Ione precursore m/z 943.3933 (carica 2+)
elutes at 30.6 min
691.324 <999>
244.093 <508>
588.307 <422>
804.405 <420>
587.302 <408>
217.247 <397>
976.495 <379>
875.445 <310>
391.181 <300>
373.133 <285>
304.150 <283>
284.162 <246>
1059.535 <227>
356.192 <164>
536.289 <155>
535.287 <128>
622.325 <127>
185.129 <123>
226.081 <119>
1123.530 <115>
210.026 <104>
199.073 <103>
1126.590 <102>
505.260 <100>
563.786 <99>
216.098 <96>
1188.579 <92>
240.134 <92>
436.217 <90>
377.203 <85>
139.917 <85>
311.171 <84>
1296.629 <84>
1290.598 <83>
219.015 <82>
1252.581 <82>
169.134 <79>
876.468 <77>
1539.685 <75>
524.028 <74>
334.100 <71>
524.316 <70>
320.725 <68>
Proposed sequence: NEEC(cam)TEM(ox)TAIGEQTEK
Confidence: 99%
Precursor mass error: +0.2 ppm | Backbone bonds with an ion: 10 of 15 | From protein: Major urinary protein 3 (Mup3, P04939) | Protein positions: 83-98 | Neutral mass: 1884.772 Da | Termini: one end was not made by the enzyme | Residues the ladder does not order: N1-E2, C4-T5, G11-E12, T14-K16
Annotated peaks:
m/z 377.203: y3
m/z 505.260: y4
m/z 691.324: y6
m/z 804.405: y7
m/z 875.445: y8
m/z 976.495: y9
m/z 1123.530: y10
m/z 1252.581: y11
m/z 244.093: b2
m/z 373.133: b3
m/z 1059.535: y10-CH4SO
m/z 1188.579: y11-CH4SO
m/z 226.081: b2-H2O
m/z 216.098: a2
m/z 185.129: int AI

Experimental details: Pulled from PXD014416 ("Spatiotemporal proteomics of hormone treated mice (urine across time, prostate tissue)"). The sample is from Mus musculus. Sample conditions: material: urine; treatment: untreated (before hormone pellet); time: 0 weeks. The digest was prepared with trypsin. How were the spectra acquired? On Q Exactive, using HCD.